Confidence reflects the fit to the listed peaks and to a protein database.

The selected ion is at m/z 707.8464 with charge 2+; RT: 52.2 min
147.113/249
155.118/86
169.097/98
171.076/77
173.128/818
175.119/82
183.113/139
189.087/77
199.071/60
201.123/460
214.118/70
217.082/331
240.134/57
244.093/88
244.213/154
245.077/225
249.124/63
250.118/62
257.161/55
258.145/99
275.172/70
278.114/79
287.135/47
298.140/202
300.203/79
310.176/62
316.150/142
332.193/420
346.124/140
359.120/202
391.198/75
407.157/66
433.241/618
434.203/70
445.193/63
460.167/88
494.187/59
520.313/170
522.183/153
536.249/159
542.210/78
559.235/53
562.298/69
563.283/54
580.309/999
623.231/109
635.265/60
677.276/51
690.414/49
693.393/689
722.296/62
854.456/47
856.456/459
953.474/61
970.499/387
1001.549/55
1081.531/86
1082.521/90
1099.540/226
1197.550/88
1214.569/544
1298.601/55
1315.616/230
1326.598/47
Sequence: VTDENYIFTGQK
ID confidence: 0.99
Next best: -
Chemical formula: C63H95N15O22; Calculated mass: 1413.6776 Da; Precursor mass error: +0.5 ppm; Intensity explained: 86%; Source protein: V-type proton ATPase subunit a (EHI_074020, C4M2Z1); Protein positions: 578-589; Measured neutral mass: 1413.678 Da
Labelled peaks: 147.113 is y1+; 173.128 is a2+; 183.113 is b2-H2O+; 189.087 is int. TD-CO; 199.071 is int. TD-H2O; 201.123 is b2+; 217.082 is int. TD; 244.093 is int. EN; 245.077 is int. DE; 249.124 is int. FT; 250.118 is int. NY-CO; 257.161 is y2-H2O+; 258.145 is y2-NH3+; 275.172 is y2+; 278.114 is int. NY; 287.135 is int. TGQ; 298.140 is b3-H2O+; 316.150 is b3+; 332.193 is y3+; 346.124 is int. TDE; 359.120 is int. DEN; 391.198 is int. NYI; 407.157 is int. ENY; 433.241 is y4+; 434.203 is int. FTGQ; 445.193 is b4+; 460.167 is int. TDEN; 522.183 is int. DENY; 542.210 is b5-NH3+; 559.235 is b5+; 562.298 is y5-H2O+; 563.283 is y5-NH3+; 580.309 is y5+; 693.393 is y6+; 722.296 is b6+; 856.456 is y7+; 953.474 is y8-NH3+; 970.499 is y8+; 1081.531 is y9-H2O+; 1082.521 is y9-NH3+; 1099.540 is y9+; 1197.550 is y10-NH3+; 1214.569 is y10+; 1298.601 is y11-NH3+; 1315.616 is y11+

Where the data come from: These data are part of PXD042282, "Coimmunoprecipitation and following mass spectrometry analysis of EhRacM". Sample species: Entamoeba histolytica HM-1:IMSS. Cleaved with trypsin. Spectra were acquired on Orbitrap Fusion Lumos.